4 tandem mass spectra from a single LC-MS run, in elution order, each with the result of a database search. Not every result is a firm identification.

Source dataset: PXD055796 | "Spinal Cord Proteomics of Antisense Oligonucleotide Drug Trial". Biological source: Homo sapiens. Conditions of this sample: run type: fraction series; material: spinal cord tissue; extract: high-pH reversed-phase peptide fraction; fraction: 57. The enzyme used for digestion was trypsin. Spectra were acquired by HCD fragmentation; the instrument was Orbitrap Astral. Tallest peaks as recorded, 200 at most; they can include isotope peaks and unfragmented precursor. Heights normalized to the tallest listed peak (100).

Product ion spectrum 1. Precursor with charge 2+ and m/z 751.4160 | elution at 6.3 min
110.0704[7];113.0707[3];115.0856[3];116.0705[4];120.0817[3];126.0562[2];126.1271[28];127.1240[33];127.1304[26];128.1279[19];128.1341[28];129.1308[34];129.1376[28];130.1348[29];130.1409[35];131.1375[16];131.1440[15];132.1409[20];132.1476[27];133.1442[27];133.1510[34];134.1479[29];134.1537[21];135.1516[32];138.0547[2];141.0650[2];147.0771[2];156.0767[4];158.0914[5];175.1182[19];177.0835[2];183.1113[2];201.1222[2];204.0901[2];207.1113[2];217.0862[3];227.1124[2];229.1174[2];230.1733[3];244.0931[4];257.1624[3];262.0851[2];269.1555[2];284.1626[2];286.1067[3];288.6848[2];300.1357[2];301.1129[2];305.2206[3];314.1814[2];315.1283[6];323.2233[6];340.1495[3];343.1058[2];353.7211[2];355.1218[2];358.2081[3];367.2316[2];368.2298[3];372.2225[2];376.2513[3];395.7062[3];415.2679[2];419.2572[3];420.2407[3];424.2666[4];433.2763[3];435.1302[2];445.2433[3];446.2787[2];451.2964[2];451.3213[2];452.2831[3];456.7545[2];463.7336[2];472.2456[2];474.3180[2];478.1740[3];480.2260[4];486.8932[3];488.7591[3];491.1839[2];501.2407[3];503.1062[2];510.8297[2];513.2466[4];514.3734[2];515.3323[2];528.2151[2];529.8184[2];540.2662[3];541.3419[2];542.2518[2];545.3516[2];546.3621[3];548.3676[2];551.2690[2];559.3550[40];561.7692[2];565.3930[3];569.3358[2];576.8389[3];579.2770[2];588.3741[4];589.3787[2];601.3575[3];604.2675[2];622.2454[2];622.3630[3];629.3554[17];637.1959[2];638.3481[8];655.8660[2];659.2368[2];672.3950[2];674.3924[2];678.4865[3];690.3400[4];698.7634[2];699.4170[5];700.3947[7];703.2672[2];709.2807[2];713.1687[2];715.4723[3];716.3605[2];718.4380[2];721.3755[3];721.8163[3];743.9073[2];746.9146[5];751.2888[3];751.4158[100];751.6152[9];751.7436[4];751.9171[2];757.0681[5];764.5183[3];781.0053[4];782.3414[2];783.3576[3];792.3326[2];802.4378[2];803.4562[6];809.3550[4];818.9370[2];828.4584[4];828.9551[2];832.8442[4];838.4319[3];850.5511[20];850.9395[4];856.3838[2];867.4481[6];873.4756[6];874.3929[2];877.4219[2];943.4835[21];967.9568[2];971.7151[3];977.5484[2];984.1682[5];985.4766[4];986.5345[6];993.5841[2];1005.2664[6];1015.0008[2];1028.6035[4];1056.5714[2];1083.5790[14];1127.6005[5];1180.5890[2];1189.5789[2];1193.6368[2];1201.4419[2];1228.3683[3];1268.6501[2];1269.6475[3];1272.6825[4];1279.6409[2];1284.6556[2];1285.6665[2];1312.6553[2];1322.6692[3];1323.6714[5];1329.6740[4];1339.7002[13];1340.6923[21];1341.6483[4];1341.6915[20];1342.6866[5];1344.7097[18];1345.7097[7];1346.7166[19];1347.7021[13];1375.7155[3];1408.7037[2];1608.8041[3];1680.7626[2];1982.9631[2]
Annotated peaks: 126.1271 reporter, 127.1240 reporter, 127.1304 reporter, 128.1279 reporter, 128.1341 reporter, 129.1308 reporter, 129.1376 reporter, 130.1348 reporter, 130.1409 reporter, 131.1375 reporter, 131.1440 reporter, 132.1409 reporter, 132.1476 reporter, 133.1442 reporter, 133.1510 reporter, 134.1479 reporter, 134.1537 reporter, 135.1516 reporter, 158.0914 y1-NH3, 175.1182 y1, 257.1624 y2-NH3, 315.1283 internal-AQD, 358.2081 y3-NH3, 541.3419 y5-H2O, 559.3550 y5, 601.3575 a3, 629.3554 b3, 672.3950 a4, 700.3947 b4, 751.4158 parent++, 751.9171 parent++ isotope, 802.4378 y7, 828.4584 b5, 873.4756 y8, 943.4835 b6, 1056.5714 b7, 1083.5790 y10-NH3, 1127.6005 b8
Potential peptides:
1. (tmtpro)-D(-h2o)NLAQDLATVR	0.80

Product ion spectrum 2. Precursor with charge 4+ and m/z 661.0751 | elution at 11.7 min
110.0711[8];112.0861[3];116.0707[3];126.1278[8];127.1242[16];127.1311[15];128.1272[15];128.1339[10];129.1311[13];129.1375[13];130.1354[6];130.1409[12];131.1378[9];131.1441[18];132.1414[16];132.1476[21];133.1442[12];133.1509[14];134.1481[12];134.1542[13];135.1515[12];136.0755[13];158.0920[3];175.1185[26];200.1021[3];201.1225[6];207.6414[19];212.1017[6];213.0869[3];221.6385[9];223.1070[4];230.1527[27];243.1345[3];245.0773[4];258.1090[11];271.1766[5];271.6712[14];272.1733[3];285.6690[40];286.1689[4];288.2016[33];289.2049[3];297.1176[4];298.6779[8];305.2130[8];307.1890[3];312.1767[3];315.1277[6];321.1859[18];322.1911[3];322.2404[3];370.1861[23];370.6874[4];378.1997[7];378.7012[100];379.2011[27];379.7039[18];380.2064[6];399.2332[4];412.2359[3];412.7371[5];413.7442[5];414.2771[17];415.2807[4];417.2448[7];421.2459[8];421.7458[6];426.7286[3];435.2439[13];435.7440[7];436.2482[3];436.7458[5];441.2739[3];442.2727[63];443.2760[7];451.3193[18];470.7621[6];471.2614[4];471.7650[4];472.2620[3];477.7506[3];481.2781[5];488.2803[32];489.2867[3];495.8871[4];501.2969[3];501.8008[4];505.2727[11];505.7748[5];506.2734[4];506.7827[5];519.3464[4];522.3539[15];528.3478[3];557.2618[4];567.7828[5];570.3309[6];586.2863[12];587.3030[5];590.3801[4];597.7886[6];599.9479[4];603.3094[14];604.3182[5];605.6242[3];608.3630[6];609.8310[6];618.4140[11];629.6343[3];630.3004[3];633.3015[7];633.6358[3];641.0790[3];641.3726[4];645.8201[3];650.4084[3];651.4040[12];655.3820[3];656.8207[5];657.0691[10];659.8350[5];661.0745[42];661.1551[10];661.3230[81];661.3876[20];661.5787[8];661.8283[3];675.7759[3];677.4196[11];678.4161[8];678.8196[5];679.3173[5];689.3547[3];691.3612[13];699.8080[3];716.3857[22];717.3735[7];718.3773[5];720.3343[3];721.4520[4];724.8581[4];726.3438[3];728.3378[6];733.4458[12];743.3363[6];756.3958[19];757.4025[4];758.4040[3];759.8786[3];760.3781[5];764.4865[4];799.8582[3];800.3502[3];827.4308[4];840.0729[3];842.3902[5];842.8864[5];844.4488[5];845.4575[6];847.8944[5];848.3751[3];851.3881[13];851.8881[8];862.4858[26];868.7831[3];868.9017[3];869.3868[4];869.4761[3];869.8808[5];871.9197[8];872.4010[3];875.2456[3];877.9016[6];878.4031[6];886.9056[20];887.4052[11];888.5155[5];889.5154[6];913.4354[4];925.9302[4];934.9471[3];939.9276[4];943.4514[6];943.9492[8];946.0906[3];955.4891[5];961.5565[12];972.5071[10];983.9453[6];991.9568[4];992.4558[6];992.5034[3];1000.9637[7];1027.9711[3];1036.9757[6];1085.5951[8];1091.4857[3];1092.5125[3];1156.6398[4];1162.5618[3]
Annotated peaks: 110.0711 immonium H, 112.0861 immonium R-NH3, 126.1278 reporter, 127.1242 reporter, 127.1311 reporter, 128.1272 reporter, 128.1339 reporter, 129.1311 reporter, 129.1375 reporter, 130.1354 reporter, 130.1409 reporter, 131.1378 reporter, 131.1441 reporter, 132.1414 reporter, 132.1476 reporter, 133.1442 reporter, 133.1509 reporter, 134.1481 reporter, 134.1542 reporter, 135.1515 reporter, 136.0755 immonium Y, 158.0920 y1-NH3, 175.1185 y1, 200.1021 internal-QA, 221.6385 b1++, 243.1345 internal-EL, 271.1766 y2-NH3, 285.6690 b2++, 286.1689 b2++ isotope, 288.2016 y2, 289.2049 y2 isotope, 305.2130 tag ion, 312.1767 b3-H2O++, 315.1277 internal-QAD, 321.1859 b3++, 370.1861 b4-NH3++, 370.6874 b4-NH3++ isotope, 378.7012 b4++, 379.2011 b4++ isotope, 379.7039 b4++ 2nd isotope, 380.2064 b4++ 3rd isotope, 399.2332 y3-H2O, 414.2771 a1, 415.2807 a1 isotope, 417.2448 y3, 426.7286 b5-NH3++, 435.2439 b5++, 435.7440 b5++ isotope, 436.2482 b5++ 2nd isotope, 442.2727 b1, 443.2760 b1 isotope, 470.7621 b6++, 471.2614 b6++ isotope, 471.7650 b6++ 2nd isotope, 472.2620 b6++ 3rd isotope, 477.7506 y8-H2O++, 488.2803 y4, 489.2867 y4 isotope, 505.2727 b7-H2O++, 505.7748 b7-H2O++ isotope, 506.2734 b7-H2O++ 2nd isotope, 570.3309 b2, 586.2863 y5-NH3, 587.3030 b8-NH3++, 603.3094 y5, 604.3182 y5 isotope, 641.3726 b3, 656.8207 parent-NH3++++, 657.0691 parent-NH3++++ isotope, 661.0745 parent++++, 661.3230 parent++++ isotope, 661.5787 parent++++ 2nd isotope, 661.8283 parent++++ 3rd isotope, 716.3857 y6, 726.3438 y12++, 743.3363 b10++, 756.3958 b4, 757.4025 b4 isotope, 758.4040 b4 2nd isotope, 827.4308 y7-NH3, 842.3902 y14-H2O++, 842.8864 y14-H2O++ isotope, 844.4488 y7, 845.4575 y7 isotope, 851.3881 y14++, 851.8881 y14++ isotope, 869.4761 b5, 877.9016 y15-H2O++, 878.4031 y15-H2O++ isotope, 886.9056 y15++, 887.4052 y15++ isotope, 934.9471 y16-NH3++, 943.4514 y16++, 943.9492 y16++ isotope, 955.4891 y8-NH3, 972.5071 y8, 991.9568 y17-H2O++, 992.4558 y17-NH3++, 1000.9637 y17++, 1027.9711 y18-NH3++, 1085.5951 y9, 1156.6398 y10
Potential peptides:
1. (tmtpro)-HQADIASYQEAIQQLDAELR with a calcium ion in place of two protons (+37.947 Da); the site is not settled	0.90

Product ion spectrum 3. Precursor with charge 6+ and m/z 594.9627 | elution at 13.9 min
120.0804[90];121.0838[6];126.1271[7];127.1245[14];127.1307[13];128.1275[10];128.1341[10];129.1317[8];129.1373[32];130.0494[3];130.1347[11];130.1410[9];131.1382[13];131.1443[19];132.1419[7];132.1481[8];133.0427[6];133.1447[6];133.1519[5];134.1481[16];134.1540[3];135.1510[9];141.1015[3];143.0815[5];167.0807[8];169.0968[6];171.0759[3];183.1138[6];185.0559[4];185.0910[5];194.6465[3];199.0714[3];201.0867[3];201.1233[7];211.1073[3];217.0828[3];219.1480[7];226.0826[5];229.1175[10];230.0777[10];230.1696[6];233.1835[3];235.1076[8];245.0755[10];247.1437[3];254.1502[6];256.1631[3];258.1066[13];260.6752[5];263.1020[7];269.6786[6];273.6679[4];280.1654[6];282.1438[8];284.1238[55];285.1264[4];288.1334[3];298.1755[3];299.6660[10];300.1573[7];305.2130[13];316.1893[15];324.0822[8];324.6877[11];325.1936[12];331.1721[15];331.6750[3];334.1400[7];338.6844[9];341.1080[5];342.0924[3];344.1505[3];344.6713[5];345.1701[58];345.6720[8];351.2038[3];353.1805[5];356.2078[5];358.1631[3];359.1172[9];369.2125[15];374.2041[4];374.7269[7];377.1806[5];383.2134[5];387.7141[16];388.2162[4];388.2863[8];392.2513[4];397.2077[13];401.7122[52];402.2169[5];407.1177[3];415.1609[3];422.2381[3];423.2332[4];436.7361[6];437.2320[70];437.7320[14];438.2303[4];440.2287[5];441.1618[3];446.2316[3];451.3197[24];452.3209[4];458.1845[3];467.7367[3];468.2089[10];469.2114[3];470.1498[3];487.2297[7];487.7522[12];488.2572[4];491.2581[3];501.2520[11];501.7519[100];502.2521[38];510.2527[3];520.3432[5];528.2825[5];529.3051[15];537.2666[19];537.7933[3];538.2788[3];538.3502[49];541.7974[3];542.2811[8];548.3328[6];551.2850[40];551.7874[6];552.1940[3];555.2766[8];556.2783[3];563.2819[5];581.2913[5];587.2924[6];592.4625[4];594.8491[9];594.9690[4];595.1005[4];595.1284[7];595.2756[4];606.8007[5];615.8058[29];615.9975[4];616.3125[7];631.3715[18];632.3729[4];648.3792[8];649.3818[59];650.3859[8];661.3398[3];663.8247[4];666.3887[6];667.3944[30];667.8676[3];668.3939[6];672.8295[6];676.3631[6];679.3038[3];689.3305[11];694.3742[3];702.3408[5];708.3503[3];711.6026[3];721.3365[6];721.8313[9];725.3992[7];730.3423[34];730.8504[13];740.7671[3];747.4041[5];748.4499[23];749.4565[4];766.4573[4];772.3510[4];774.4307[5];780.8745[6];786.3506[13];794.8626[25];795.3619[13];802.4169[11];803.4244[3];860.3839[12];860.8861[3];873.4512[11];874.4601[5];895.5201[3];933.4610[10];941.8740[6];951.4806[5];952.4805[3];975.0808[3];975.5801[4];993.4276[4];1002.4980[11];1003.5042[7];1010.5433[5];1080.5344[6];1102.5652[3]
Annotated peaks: 120.0804 immonium F, 121.0838 immonium F isotope, 126.1271 reporter, 127.1245 reporter, 127.1307 reporter, 128.1275 reporter, 128.1341 reporter, 129.1317 reporter, 129.1373 reporter, 130.1347 reporter, 130.1410 reporter, 131.1382 reporter, 131.1443 reporter, 132.1419 reporter, 132.1481 reporter, 133.0427 immonium C(cam), 133.1447 reporter, 133.1519 reporter, 134.1481 reporter, 134.1540 reporter, 135.1510 reporter, 141.1015 internal-PA-CO, 143.0815 internal-AA, 167.0807 internal-PS-H2O, 169.0968 internal-PA, 171.0759 internal-E(-h2o)S-CO, 183.1138 internal-VE(-h2o)-CO, 185.0910 internal-PS, 199.0714 internal-E(-h2o)S, 201.0867 internal-AE, 201.1233 internal-SL, 211.1073 internal-VE(-h2o), 217.0828 internal-DE-CO, 219.1480 internal-FV-CO, 229.1175 internal-EV, 230.0777 internal-ND, 235.1076 internal-DF-CO, 245.0755 internal-DE, 247.1437 internal-FV, 256.1631 internal-LAA, 258.1066 internal-AAD, 260.6752 y2-H2O++, 263.1020 internal-DF, 269.6786 y2++, 280.1654 internal-LPS-H2O, 284.1238 internal-PAD, 285.1264 internal-PAD isotope, 298.1755 internal-LPS, 305.2130 tag ion, 316.1893 y3-H2O++, 325.1936 y3++, 334.1400 internal-ADF, 341.1080 internal-END-H2O, 345.1701 b3++, 345.6720 b3++ isotope, 359.1172 internal-END, 369.2125 internal-PSLA, 374.7269 y4++, 397.2077 internal-PADL, 401.7122 b4++, 402.2169 b4++ isotope, 415.1609 internal-MPAD, 437.2320 b5++, 437.7320 b5++ isotope, 438.2303 b5++ 2nd isotope, 451.3197 y1, 452.3209 y1 isotope, 458.1845 internal-VEND, 501.7519 b6++, 502.2521 b6++ isotope, 520.3432 y2-H2O, 529.3051 b2, 538.3502 y2, 542.2811 b7-H2O++, 551.2850 b7++, 551.7874 b7++ isotope, 555.2766 internal-PSLAAD, 556.2783 internal-PSLAAD isotope, 581.2913 internal-PADLPS, 606.8007 b8-H2O++, 615.8058 b8++, 616.3125 b8++ isotope, 631.3715 y3-H2O, 632.3729 y3-H2O isotope, 649.3818 y3, 650.3859 y3 isotope, 661.3398 a3, 663.8247 b9-H2O++, 667.8676 y10-H2O++, 672.8295 b9++, 689.3305 b3, 721.3365 b10-H2O++, 721.8313 b10-NH3++, 725.3992 y11++, 730.3423 b10++, 730.8504 b10++ isotope, 748.4499 y4, 749.4565 y4 isotope, 786.3506 b11-NH3++, 794.8626 b11++, 795.3619 b11++ isotope, 802.4169 b4, 803.4244 b4 isotope, 860.3839 b12++, 860.8861 b12++ isotope, 873.4512 b5, 874.4601 b5 isotope, 895.5201 y5, 993.4276 b15-NH3++, 1002.4980 b6, 1003.5042 b6 isotope, 1010.5433 y6
Potential peptides:
1. (tmtpro)-SHC(cam)IAEVENDEMPADLPSLAADFVE(-h2o)SK(tmtpro)	0.85

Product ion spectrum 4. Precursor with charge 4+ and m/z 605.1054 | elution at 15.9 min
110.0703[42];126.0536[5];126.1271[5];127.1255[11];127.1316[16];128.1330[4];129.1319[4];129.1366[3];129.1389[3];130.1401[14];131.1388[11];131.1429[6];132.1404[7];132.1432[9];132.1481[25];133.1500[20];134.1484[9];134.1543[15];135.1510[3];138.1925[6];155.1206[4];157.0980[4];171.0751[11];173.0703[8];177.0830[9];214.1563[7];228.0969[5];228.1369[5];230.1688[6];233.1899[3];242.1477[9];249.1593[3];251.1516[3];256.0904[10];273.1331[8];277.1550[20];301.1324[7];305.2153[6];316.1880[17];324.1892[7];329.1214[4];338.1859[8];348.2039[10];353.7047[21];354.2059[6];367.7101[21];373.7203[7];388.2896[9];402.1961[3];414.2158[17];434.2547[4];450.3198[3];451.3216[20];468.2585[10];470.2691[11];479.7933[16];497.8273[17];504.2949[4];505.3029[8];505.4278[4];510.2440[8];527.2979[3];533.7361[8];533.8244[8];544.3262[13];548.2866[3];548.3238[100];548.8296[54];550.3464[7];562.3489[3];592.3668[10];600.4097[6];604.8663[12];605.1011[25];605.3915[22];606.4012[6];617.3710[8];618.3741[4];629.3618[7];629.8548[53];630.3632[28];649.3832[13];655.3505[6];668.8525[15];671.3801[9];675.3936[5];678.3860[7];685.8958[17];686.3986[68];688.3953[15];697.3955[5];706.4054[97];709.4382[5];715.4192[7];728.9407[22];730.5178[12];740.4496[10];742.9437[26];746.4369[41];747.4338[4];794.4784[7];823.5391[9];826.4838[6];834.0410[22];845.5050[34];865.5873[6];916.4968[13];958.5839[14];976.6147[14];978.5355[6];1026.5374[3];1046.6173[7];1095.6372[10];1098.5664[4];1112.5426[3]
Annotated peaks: 110.0703 immonium H, 126.1271 reporter, 127.1255 reporter, 127.1316 reporter, 128.1330 reporter, 129.1319 reporter, 129.1366 reporter, 129.1389 reporter, 130.1401 reporter, 131.1388 reporter, 131.1429 reporter, 132.1404 reporter, 132.1432 reporter, 132.1481 reporter, 133.1500 reporter, 134.1484 reporter, 134.1543 reporter, 135.1510 reporter, 157.0980 internal-VG, 214.1563 internal-LQ-CO, 242.1477 internal-LQ, 249.1593 internal-YL-CO, 251.1516 internal-IH, 256.0904 internal-GS(-h2o)E, 277.1550 internal-YL, 305.2153 tag ion, 316.1880 y3-H2O++, 353.7047 y4++, 354.2059 y4++ isotope, 414.2158 internal-IHY, 434.2547 b1, 451.3216 y1, 505.3029 b2, 527.2979 internal-IHYL, 548.3238 b8++, 548.8296 b8++ isotope, 562.3489 y2-H2O, 605.1011 parent++++, 629.8548 b9++, 649.3832 y3, 675.3936 b4, 686.3986 b10++, 688.3953 y4-H2O, 706.4054 y4, 742.9437 b11++, 746.4369 b5, 747.4338 b5 isotope, 845.5050 b6, 916.4968 y6-NH3, 958.5839 b7, 1046.6173 y7, 1095.6372 b8
Potential peptides:
1. (tmtpro)-EAIGAVIHYLLQVGS(-h2o)EK(tmtpro)	0.50
2. (tmtpro)-EAIGAVIHYLLQVGSE(-h2o)K(tmtpro)	0.40
The site of the modification is ambiguous.